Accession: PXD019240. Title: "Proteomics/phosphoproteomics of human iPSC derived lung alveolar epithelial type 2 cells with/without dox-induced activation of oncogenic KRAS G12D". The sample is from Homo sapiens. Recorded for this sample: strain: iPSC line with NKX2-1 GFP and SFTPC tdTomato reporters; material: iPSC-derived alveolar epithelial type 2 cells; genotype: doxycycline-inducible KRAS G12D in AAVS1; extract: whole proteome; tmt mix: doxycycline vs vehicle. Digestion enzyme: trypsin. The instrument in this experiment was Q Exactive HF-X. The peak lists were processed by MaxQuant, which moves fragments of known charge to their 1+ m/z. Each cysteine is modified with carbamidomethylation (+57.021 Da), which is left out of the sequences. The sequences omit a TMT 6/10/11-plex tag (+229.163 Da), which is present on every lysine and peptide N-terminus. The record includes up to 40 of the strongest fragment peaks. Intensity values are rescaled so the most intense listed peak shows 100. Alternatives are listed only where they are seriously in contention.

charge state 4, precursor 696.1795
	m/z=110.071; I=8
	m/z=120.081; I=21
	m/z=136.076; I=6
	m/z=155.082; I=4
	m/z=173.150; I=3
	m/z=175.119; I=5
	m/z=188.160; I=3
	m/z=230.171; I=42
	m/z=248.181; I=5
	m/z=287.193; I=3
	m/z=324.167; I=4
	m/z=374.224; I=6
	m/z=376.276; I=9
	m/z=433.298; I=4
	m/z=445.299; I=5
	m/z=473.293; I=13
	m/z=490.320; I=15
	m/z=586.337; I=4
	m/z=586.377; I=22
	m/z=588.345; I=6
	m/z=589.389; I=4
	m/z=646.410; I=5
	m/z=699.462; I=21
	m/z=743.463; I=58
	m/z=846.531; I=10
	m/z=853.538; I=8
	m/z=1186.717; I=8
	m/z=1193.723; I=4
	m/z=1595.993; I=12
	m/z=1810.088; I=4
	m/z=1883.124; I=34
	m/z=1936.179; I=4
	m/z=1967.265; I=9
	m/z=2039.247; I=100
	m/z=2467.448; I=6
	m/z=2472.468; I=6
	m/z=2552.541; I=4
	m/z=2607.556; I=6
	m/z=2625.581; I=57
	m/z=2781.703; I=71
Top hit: GSVLLFPSRPGLLKDPGVGGK - 99%
PTMs: only the fixed ones; Formula: C120[13C]12H220N29[15N]3O32; Calculated mass: 2780.6885 Da; Explained intensity: 72%; Species: Homo sapiens; Residues the ladder does not order: P7-R9, P10-D15
Annotated peaks:
	m/z=110.071; I=8; ann=none
	m/z=120.081; I=21; ann=immonium F
	m/z=136.076; I=6; ann=none
	m/z=155.082; I=4; ann=int(PG)
	m/z=173.150; I=3; ann=none
	m/z=175.119; I=5; ann=none
	m/z=188.160; I=3; ann=none
	m/z=230.171; I=42; ann=tag ion
	m/z=248.181; I=5; ann=none
	m/z=287.193; I=3; ann=b1
	m/z=324.167; I=4; ann=none
	m/z=374.224; I=6; ann=b2
	m/z=376.276; I=9; ann=y1
	m/z=433.298; I=4; ann=y2
	m/z=445.299; I=5; ann=a3
	m/z=473.293; I=13; ann=b3
	m/z=490.320; I=15; ann=y3
	m/z=586.337; I=4; ann=none
	m/z=586.377; I=22; ann=b4
	m/z=588.345; I=6; ann=none
	m/z=589.389; I=4; ann=y4
	m/z=646.410; I=5; ann=y5
	m/z=699.462; I=21; ann=b5
	m/z=743.463; I=58; ann=y6
	m/z=846.531; I=10; ann=b6
	m/z=853.538; I=8; ann=int(PGLLKD)
	m/z=1186.717; I=8; ann=b9
	m/z=1193.723; I=4; ann=none
	m/z=1595.993; I=12; ann=y12
	m/z=1810.088; I=4; ann=none
	m/z=1883.124; I=34; ann=none
	m/z=1936.179; I=4; ann=y15
	m/z=1967.265; I=9; ann=none
	m/z=2039.247; I=100; ann=b15
	m/z=2467.448; I=6; ann=none
	m/z=2472.468; I=6; ann=none
	m/z=2552.541; I=4; ann=none
	m/z=2607.556; I=6; ann=none
	m/z=2625.581; I=57; ann=none
	m/z=2781.703; I=71; ann=prec